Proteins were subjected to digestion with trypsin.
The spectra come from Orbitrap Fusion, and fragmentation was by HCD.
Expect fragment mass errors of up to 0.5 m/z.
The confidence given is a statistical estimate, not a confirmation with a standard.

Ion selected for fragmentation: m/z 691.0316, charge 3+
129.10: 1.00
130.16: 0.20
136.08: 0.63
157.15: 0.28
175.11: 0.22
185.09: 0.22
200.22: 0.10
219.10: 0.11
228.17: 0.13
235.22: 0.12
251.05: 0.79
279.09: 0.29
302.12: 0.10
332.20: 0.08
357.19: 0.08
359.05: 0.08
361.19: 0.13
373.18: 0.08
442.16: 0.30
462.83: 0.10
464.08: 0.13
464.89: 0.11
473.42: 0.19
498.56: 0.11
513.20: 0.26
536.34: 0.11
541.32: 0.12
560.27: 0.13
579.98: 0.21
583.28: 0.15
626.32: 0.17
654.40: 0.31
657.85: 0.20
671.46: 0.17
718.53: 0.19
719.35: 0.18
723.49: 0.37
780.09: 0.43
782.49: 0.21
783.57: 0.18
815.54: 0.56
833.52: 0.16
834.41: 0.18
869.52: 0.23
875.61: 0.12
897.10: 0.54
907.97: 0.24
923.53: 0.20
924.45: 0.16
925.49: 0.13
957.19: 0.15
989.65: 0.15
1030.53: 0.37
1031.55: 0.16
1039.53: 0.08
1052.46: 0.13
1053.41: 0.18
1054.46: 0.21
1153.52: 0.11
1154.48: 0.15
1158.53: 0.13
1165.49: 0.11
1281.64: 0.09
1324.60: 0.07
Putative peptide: DYYAIMGVKPTDDLKTIK
Confidence: very high
Elemental formula: C94H151N21O29S
Calculated mass: 2070.0707 Da
Mass error: +1.1 ppm
Intensity explained: 49%
Bonds covered: 9 of 17
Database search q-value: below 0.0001
Measured neutral mass: 2070.073 Da
Annotation: 129.10 y_1-H2O | 136.08 immonium Y | 251.05 a_2 | 279.09 b_2 | 359.05 y_6++ | 361.19 y_3 | 442.16 b_3 | 513.20 b_4 | 579.98 y_10++ | 626.32 b_5 | 657.85 y_12++ | 723.49 y_13++ | 780.09 y_14++ | 815.54 y_15++ | 897.10 y_16++ | 1030.53 y_9 | 1031.55 y_9 M+1 | 1158.53 y_10